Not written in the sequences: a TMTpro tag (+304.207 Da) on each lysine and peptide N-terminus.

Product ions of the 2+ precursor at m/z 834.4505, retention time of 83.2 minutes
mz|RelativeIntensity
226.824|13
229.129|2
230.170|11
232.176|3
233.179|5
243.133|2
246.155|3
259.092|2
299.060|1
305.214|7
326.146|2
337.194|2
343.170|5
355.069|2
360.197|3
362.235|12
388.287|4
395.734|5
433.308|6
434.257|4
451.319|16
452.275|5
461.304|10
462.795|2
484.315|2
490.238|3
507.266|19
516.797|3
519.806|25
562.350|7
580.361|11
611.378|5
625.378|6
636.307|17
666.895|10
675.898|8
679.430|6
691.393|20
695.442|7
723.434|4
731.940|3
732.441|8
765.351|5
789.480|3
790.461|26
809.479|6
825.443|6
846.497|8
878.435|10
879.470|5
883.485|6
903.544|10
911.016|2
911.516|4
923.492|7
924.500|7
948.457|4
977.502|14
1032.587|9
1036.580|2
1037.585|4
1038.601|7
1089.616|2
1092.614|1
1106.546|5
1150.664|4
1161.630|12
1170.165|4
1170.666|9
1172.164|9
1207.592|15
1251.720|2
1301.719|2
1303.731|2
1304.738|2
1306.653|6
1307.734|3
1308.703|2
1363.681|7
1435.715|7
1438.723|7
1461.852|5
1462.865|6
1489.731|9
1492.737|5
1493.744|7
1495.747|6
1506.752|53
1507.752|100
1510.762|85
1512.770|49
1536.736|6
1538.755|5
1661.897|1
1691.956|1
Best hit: GVTEVLEEFNAR
ID confidence: very strong
Not ruled out: -
Mods: only the fixed ones
Chemical formula: C67[13C]7H119N17[15N]2O24
Monoisotopic mass: 1666.8851 Da
Matched intensity: 27%
Backbone bonds with an ion: 10 of 11
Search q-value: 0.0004
Species: Bdellovibrio bacteriovorus
Precursor neutral mass: 1666.886 Da
Residues whose order the peaks leave open: A11-R12
Identified fragments: y2-NH3 (229.13), y2 (246.16), tag ion (305.21), y3-NH3 (343.17), y3 (360.20), b1 (362.24), a2 (433.31), b2 (461.30), y4-NH3 (490.24), y4 (507.27), b3 (562.35), y5 (636.31), b4 (691.39), y6 (765.35), b5 (790.46), precursor-H2O^2+ (825.44), y7 (878.44), b6 (903.54), y8 (977.50), b7 (1032.59), y9 (1106.55), b8 (1161.63), y10 (1207.59), y11 (1306.65), b9 (1308.70)
Likely also present: EGKDPLTLIDEVEK, charge 3, m/z 833.49; its peaks: y1 (451.32), y2 (580.36), y3 (679.43), y5 (923.49), y6 (1036.58), b4 (1038.60), b8 (1462.87)

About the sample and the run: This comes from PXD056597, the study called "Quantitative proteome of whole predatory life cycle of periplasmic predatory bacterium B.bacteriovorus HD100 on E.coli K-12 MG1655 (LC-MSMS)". The sample under study is from Bdellovibrio bacteriovorus HD100. Conditions of this sample: strain: HD100 and K-12 MG1655; material: cell pellet; genotype: wild type; medium: Ca/HEPES buffer. enzyme=trypsin. What were the spectra measured on? Orbitrap Fusion Lumos.